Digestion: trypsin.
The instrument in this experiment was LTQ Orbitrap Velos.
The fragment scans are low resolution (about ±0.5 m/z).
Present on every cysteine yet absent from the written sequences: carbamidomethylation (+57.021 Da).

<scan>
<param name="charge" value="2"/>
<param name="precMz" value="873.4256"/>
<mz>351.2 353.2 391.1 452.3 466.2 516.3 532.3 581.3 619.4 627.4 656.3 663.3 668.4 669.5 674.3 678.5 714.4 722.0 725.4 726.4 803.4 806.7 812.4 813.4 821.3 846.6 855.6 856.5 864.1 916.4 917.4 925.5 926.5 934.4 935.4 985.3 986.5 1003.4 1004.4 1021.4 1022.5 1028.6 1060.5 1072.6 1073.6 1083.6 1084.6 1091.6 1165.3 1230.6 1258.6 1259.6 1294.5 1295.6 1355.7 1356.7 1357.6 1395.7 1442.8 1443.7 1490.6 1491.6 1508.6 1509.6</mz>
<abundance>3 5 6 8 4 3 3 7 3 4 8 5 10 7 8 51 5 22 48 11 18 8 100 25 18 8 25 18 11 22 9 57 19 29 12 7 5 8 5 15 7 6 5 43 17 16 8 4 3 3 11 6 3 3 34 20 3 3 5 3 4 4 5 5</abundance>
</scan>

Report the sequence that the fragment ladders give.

The neutral mass of the precursor (m/z 873.4256, 2+) is 1744.837 Da.

y series, read from the C-terminus, starting from water plus a proton (19.018):
y 351.2: +332.2 = an unassigned stretch
y 452.3: +101.1 = T
y 581.3: +129.0 = E
y 668.4: +87.1 = S
y 725.4: +57.0 = G
y 812.4: +87.0 = S
y 925.5: +113.1 = L/I
y 1072.6: +147.1 = F
y 1258.6: +186.0 = W
y 1355.7: +97.1 = P
y 1442.8: +87.1 = S
Last y ion to MH+: 303.0 = a mass that would fit F + R, or M(+15.99) + R

b-ion ladder, read starting at the N-terminus, from a single proton (1.007):
b 391.1: +390.1 = an unassigned stretch
b 674.3: +283.2 = a mass that would fit P + W
b 821.3: +147.0 = F
b 934.4: +113.1 = L/I
b 1021.4: +87.0 = S
b 1294.5: +273.1 = a mass that would fit C(+57.02) + L/I, or S + W
b 1395.7: +101.2 = T
b 1508.6: +112.9 = L/I
Delta mass, final b ion to full peptide (MH+ minus water): 219.2 = an unassigned stretch

What the steps support is <303.0>SPWFLSGSETL<219.2>; they leave the rest open. Leu and Ile weigh the same, so both are written L.

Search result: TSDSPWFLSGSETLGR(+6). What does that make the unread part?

TSD weighs 303.107, for the gap of 303.0.
GR(+6) weighs 219.143, for the gap of 219.2.
Peptide mass: 1744.836 Da (calculated).

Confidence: 99%
What each peak is: 351.2 = y3, 452.3 = y4, 581.3 = y5, 668.4 = y6, 725.4 = y7, 812.4 = y8, 925.5 = y9, 1072.6 = y10, 1258.6 = y11, 1355.7 = y12, 678.5 = y12(2+), 1442.8 = y13, 722.0 = y13(2+), 391.1 = b4, 674.3 = b6, 821.3 = b7, 934.4 = b8, 1021.4 = b9, 1294.5 = b12, 1395.7 = b13, 1508.6 = b14, 656.3 = b6-H2O, 803.4 = b7-H2O, 916.4 = b8-H2O, 1003.4 = b9-H2O, 1060.5 = b10-H2O, 1490.6 = b14-H2O, 726.4 = y7 M+1, 813.4 = y8 M+1, 917.4 = b8-H2O M+1, 926.5 = y9 M+1, 935.4 = b8 M+1, 1004.4 = b9-H2O M+1, 1022.5 = b9 M+1, 1073.6 = y10 M+1, 1259.6 = y11 M+1, 1295.6 = b12 M+1, 1356.7 = y12 M+1, 1443.7 = y13 M+1, 1491.6 = b14-H2O M+1, 1509.6 = b14 M+1